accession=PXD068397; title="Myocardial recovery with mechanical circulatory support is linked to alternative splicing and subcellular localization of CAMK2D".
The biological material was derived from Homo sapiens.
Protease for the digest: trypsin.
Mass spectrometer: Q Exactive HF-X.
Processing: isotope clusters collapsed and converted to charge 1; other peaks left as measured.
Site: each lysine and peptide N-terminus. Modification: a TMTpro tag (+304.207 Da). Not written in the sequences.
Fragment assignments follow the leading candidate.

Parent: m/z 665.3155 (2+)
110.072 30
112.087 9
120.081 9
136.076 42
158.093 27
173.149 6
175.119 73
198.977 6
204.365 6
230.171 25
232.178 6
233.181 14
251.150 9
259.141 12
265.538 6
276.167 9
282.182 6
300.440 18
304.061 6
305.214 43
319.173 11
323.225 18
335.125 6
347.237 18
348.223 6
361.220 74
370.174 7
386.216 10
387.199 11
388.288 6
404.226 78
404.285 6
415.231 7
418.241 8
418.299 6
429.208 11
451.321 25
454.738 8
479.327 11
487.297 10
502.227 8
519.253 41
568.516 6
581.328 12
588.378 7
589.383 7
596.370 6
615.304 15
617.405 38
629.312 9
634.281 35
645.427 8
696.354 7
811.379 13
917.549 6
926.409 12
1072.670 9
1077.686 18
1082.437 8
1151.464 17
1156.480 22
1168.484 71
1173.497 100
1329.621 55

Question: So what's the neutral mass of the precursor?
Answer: Result 1328.616 Da; calc: (m/z − 1.00728) × 2.

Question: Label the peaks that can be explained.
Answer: 112.087 = imm(R-NH3); 120.081 = imm(F); 158.093 = y1-NH3; 175.119 = y1; 259.141 = y2-NH3; 276.167 = y2; 305.214 = tag ion; 386.216 = y3-H2O; 387.199 = y3-NH3; 404.226 = y3; 502.227 = y4-NH3; 519.253 = y4; 581.328 = b2; 634.281 = y5; 696.354 = b3; 811.379 = b4; 926.409 = b5; 1329.621 = p

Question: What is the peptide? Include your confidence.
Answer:
#1 FQ(deam)DDDQTR [98%]